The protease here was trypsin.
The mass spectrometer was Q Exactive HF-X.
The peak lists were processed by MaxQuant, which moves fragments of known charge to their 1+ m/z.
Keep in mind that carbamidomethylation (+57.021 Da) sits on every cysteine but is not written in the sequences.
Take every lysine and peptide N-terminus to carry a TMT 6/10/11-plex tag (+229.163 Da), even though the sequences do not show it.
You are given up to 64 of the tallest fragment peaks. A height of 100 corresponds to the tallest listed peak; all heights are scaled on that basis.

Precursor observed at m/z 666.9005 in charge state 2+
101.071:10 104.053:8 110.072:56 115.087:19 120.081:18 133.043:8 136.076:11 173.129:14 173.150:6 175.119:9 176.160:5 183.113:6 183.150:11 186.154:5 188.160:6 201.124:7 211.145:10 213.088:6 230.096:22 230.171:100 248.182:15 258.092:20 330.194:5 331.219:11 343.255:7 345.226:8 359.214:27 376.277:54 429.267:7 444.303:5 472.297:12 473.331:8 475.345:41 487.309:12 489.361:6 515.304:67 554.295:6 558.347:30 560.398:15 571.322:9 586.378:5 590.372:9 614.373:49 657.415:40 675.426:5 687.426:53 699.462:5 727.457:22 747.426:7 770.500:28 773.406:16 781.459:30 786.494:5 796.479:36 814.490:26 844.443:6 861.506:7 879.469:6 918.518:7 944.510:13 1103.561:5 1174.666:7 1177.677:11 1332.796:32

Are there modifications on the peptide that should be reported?
No.

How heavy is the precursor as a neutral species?
Neutral mass = 2 × (m/z − 1.00728) = 1331.786 Da.

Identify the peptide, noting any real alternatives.
EIWDALK
Chance of being right: 0.99

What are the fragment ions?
{"cleaved tag": 230.171, "y1": 376.277, "y4-H2O": 657.415, "precursor": 1332.796, "b1": 359.214, "b4": 773.406, "y3": 560.398, "b2": 472.297, "a1": 331.219, "y5": 861.506, "b5": 844.443, "y2": 489.361, "a2": 444.303, "y4": 675.426}

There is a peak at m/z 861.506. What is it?
The annotation at m/z 861.506 is y5, which stands for the last 5 residues (WDALK), charge 1+.

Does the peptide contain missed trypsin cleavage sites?
No, none.

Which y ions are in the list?
y1, y2, y3, y4 and y5.